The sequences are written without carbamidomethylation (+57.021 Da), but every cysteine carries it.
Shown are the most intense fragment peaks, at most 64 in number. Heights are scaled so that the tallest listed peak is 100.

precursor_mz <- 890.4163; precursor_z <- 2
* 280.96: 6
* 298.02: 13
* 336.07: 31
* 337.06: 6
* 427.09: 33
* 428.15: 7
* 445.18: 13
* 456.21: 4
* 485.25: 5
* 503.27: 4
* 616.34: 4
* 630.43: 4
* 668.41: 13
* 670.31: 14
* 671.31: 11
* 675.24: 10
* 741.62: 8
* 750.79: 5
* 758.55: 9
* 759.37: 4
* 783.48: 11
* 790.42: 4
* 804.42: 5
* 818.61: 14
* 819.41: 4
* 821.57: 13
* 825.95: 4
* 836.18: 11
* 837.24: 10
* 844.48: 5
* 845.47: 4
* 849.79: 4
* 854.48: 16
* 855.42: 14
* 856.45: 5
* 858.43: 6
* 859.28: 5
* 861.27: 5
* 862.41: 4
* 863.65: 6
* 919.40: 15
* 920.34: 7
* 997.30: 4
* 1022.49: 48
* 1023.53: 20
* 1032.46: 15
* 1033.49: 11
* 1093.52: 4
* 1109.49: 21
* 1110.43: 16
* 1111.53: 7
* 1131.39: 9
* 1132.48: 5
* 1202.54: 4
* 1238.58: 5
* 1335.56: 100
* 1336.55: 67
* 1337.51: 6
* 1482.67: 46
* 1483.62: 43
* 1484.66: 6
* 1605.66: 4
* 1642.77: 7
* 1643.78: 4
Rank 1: HCFPESPAALGQFYR (0.99)
Mass error: -1.0 ppm
Bond coverage: 11 of 14
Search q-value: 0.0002
Protein match: Flagellar attachment zone protein 1 conserved domain-containing protein (TCDM_05004, V5AZQ0)
Taxon: Trypanosoma cruzi
Residues the ladder does not order: P7-A8, G11-Q12, F13-Y14
Ions assigned:
1335.56  y12
1336.55  y12 iso1
1022.49  y9
1482.67  y13
1483.62  y13 iso1
427.09  b3-18
1109.49  y10
1023.53  y9 iso1
854.48  y7
670.31  y5
668.41  y12^2
298.02  b2
445.18  b3
783.48  y6
428.15  b3-18 iso1
1642.77  y14
1238.58  y11
485.25  y3
1605.66  b14
997.30  b9
1643.78  y14 iso1

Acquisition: The sample derives from Trypanosoma cruzi Dm28c. Digested with trypsin. Spectra from LTQ Orbitrap XL ETD. MS2 resolution: low (0.5 m/z tolerance).